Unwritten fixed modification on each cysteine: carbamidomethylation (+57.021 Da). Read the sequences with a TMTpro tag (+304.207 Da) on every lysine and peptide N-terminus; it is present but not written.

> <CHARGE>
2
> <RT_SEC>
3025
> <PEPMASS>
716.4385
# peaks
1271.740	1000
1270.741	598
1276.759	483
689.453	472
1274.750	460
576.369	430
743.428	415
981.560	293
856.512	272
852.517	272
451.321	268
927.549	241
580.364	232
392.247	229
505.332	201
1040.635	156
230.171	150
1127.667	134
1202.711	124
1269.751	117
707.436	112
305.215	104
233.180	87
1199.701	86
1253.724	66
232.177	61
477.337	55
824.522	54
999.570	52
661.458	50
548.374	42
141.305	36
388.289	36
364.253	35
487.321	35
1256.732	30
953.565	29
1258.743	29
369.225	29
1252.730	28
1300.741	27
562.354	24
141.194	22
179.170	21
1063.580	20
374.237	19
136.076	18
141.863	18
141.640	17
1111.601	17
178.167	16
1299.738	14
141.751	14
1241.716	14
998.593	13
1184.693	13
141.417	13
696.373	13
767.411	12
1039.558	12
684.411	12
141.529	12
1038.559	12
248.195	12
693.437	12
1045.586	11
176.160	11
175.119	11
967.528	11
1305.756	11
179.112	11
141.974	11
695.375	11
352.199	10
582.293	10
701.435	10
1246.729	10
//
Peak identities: 451.321 = y1 | 580.364 = y2 | 743.428 = y3 | 856.512 = y4 | 927.549 = y5 | 1040.635 = y6 | 392.247 = b1 | 505.332 = b2 | 576.369 = b3 | 689.453 = b4 | 852.517 = b5 | 981.560 = b6 | 562.354 = y2-H2O | 487.321 = b2-H2O | 364.253 = a1 | 477.337 = a2 | 548.374 = a3 | 661.458 = a4 | 824.522 = a5 | 953.565 = a6 | 707.436 = prec-H2O++ | 136.076 = imm Y | 305.215 = whole tag
Proposed sequence: SLALYEK
Certainty: high, 99%
Modifications: only the fixed ones; Theoretical neutral mass: 1430.8630 Da; Error: -0.4 ppm; Explained intensity: 50%; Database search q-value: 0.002; Protein match: ATP synthase F(1) complex subunit gamma, mitochondrial (Atp5f1c, Q91VR2); Protein positions: 73-79; Protein's organism: Mus musculus; Measured neutral mass: 1430.862 Da

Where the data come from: Derived from Mus musculus. Proteolysis: trypsin. Fragment ions were generated by HCD.